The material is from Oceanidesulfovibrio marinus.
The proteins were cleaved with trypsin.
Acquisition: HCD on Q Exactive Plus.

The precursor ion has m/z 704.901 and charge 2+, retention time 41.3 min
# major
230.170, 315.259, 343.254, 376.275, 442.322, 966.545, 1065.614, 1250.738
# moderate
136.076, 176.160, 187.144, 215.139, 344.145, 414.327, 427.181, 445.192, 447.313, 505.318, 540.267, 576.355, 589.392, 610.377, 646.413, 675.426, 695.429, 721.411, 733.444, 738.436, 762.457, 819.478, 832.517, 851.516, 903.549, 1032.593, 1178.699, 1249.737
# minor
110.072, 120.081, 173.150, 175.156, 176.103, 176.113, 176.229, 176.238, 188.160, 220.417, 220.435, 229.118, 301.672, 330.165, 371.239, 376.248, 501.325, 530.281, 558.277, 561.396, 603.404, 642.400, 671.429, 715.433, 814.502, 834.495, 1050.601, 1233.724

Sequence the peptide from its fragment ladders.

With m/z 704.901 and charge 2+, the precursor has a neutral mass of 1407.787 Da.

y series read C-terminus first; origin at water plus a proton (19.018):
y1 376.275: +357.257 = K(+229.16)
y2 447.313: +71.038 = A
y3 610.377: +163.064 = Y
y4 738.436: +128.059 = Q
y5 851.516: +113.080 = L/I
Step from the last y ion to MH+: 557.28 = a stretch of undetermined residues

The b series goes from the N-terminus, and its starting value is a proton (1.007):
b2 215.139: +214.132 = tentatively L/I + T, order unknown
b3 330.165: +115.026 = D
b4 445.192: +115.027 = D
b5 558.277: +113.085 = L/I

Putting the steps together: <gap 214.132>DDLLQYAK[TMT6plex]. This is not a full sequence. Leu and Ile weigh the same, so both are written L.

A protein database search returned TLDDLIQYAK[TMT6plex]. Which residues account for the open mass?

214.132 = TL (calculated 214.132)
Total: 1407.781 Da calculated, 1407.787 Da from the precursor.

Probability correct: 99%
Marked peaks:
376.275 → y1
447.313 → y2
610.377 → y3
738.436 → y4
851.516 → y5
215.139 → b2
330.165 → b3
445.192 → b4
558.277 → b5
721.411 → y4-NH3
834.495 → y5-NH3
427.181 → b4-H2O
540.267 → b5-H2O
187.144 → a2
530.281 → a5
136.076 → immonium Y
230.170 → tag ion